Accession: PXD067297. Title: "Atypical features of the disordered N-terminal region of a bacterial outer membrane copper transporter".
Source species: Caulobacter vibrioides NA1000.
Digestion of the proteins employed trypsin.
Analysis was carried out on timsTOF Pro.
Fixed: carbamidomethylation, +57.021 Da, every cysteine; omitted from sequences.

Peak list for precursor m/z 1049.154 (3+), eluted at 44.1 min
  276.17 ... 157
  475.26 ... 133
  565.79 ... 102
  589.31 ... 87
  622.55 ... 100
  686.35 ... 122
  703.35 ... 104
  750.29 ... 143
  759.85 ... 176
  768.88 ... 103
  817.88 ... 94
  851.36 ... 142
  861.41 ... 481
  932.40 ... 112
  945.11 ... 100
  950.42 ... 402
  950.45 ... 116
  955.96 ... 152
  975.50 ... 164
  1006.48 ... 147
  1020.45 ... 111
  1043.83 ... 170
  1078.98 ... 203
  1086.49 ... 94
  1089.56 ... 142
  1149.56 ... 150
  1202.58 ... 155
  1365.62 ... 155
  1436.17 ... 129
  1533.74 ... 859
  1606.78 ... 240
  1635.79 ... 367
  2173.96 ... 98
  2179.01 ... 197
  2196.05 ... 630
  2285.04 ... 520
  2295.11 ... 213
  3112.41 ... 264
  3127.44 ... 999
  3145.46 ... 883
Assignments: 3145.46 = p+, 1533.74 = y(14)+, 2196.05 = y(21)+, 2285.04 = b(22)+, 861.41 = y(8)+, 950.42 = b(9)+, 2295.11 = y(22)+, 2179.01 = y(21)-NH3+, 276.17 = y(2)+, 1202.58 = y(11)+, 1365.62 = y(12)+, 851.36 = b(8)+, 475.26 = y(4)+, 932.40 = b(9)-H2O+, 703.35 = y(6)+, 817.88 = y(15)++, 589.31 = y(5)+
Proposed sequence: FDPFGDATVGQTGAFTPAYNNLGTNNAQTR (0.90)
Molecular formula: C137H201N39O47; Monoisotopic mass: 3144.4537 Da; Explained intensity: 55%; From protein: Putative transcription activator protein HfaB (hfaB, P27343); Order taken from the database: F1-T8, G10-F15, P17-A18, N20-L22, G23-T24, A27-Q28, T29-R30